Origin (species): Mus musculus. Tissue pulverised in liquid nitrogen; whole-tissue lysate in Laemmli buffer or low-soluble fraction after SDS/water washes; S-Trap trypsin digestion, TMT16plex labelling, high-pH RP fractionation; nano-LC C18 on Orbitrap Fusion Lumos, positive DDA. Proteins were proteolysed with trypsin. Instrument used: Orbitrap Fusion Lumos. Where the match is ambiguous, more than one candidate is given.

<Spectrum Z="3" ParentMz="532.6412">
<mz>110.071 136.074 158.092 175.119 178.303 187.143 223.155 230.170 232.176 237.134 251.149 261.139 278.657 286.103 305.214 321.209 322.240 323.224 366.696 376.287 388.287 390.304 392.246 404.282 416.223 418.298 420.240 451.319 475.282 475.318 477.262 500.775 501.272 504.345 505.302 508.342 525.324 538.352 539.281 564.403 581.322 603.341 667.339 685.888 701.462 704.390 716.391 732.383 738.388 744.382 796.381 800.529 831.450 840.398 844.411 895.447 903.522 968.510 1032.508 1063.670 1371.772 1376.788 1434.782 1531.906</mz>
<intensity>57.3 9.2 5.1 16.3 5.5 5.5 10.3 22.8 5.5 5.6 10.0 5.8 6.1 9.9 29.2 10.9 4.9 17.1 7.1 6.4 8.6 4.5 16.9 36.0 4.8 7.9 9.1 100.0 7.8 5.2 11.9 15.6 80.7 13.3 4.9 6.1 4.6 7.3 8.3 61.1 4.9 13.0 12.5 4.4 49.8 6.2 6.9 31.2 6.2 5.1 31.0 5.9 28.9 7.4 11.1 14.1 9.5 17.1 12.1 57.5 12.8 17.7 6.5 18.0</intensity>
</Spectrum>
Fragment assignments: y(1) 451.319 | y(2) 564.403 | y(3) 701.462 | y(4) 800.529 | b(1) 392.246 | b(2) 539.281 | b(3) 667.339 | b(4) 796.381 | b(5) 895.447 | b(6) 1032.508 | b(2)-CH4SO 475.282 | b(3)-CH4SO 603.341 | b(4)-CH4SO 732.383 | b(5)-CH4SO 831.450 | b(6)-CH4SO 968.510 | immonium H 110.071 | intact tag 305.214
Top hit: [TMTpro]-SM[Oxidation]QEVHIK[TMTpro] - confident, 99%
Elemental formula: C57[13C]14H120N14[15N]4O20S
Intensity explained: 47%
Bond coverage: 7 of 7
Protein match: Zinc finger CCCH domain-containing protein 11A (Zc3h11a, Q6NZF1)
Protein positions: 441-448
Species: Mus musculus
Neutral mass: 1594.902 Da
Residues whose order the peaks leave open: none